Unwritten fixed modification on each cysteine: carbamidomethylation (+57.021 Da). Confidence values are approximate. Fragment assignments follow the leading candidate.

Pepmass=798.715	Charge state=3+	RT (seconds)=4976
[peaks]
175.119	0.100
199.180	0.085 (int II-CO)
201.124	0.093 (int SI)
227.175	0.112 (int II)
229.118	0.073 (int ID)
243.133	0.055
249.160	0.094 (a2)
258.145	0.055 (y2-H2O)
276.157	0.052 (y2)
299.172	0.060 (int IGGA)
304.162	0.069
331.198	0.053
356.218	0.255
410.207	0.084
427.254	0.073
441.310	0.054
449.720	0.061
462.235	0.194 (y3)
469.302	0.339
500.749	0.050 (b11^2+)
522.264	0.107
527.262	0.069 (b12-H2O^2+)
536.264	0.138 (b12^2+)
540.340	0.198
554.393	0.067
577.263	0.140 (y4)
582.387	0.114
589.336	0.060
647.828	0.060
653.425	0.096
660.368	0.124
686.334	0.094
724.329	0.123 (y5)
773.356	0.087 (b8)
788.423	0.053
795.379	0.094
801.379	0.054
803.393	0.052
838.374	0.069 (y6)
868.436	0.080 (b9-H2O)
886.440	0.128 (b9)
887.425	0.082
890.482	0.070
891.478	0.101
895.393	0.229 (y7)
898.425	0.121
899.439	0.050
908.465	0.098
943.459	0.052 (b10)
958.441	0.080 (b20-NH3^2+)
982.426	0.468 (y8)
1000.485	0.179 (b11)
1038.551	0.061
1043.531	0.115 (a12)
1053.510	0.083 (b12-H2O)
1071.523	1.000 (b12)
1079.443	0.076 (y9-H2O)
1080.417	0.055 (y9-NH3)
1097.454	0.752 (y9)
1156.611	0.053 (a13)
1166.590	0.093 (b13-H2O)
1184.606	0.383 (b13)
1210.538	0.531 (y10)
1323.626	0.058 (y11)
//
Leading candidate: YLGGHGTSIGGAIIDSGNFDWEK
Probability: 99%
Chemical formula: C107H156N28O35
Share of listed intensity explained: 67%
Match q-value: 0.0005
Order not fixed by the main ion series: Y1-S8, E22-K23

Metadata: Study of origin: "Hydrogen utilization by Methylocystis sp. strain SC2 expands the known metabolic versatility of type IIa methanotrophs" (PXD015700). Sampled organism(s): Methylocystis hydrogenophila. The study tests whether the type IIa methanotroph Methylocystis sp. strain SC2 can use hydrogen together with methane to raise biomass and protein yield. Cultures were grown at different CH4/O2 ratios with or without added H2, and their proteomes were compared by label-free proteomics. Recorded for this sample: strain: SC2; material: cells. Enzyme: trypsin. Instrument of acquisition: Q Exactive.